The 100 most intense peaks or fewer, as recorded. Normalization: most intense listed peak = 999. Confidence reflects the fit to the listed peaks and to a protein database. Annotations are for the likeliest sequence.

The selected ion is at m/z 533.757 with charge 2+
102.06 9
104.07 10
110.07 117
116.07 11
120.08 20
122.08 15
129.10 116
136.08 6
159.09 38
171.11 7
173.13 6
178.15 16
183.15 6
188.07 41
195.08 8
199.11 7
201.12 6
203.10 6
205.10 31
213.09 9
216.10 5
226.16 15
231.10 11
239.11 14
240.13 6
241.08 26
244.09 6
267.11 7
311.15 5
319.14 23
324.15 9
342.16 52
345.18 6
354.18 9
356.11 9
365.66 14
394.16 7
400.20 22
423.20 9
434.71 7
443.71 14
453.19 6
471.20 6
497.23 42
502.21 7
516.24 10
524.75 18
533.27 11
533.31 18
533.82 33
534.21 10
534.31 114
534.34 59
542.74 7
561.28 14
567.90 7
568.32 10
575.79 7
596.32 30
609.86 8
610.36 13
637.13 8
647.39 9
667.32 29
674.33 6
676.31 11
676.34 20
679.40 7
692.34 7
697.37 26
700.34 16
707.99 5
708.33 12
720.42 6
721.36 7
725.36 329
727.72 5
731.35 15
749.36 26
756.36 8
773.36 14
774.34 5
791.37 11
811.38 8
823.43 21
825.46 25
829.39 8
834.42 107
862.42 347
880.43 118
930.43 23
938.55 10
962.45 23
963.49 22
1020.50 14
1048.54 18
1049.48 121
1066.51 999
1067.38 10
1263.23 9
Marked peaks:
| m/z | ion |
|---|---|
| 1066.51 | p |
| 862.42 | b7 |
| 725.36 | b6 |
| 110.07 | imm(H) |
| 834.42 | a7 |
| 342.16 | y2 |
| 159.09 | imm(W) |
| 205.10 | y1 |
| 596.32 | b5 |
| 667.32 | y5 |
| 697.37 | a6 |
| 400.20 | b3 |
| 823.43 | y6 |
| 524.75 | p-H2O++ |
| 708.33 | b6-NH3 |
| 568.32 | a5 |
| 102.06 | imm(E) |
| 354.18 | b6-H2O++ |
| 423.20 | b7-NH3++ |
| 324.15 | y2-H2O |
| 453.19 | y3-H2O |
| 244.09 | b2 |
| 471.20 | y3 |
| 216.10 | a2 |
Proposed sequence: NERPVEHW [very high, 99%]
Theoretical neutral mass: 1065.4992 Da; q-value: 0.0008; Species: Homo sapiens; Observed mass: 1065.499 Da; Order not shown by the fragments: N1-E2, P4-V5

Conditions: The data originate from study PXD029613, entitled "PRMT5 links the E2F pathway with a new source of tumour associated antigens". Sample species: Homo sapiens. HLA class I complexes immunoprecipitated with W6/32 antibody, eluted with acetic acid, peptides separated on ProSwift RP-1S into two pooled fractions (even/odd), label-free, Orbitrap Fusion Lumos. Sample details: strain: HCT116; material: colon cancer cells. The peptides were measured without protease digestion. Measured on Orbitrap Fusion Lumos.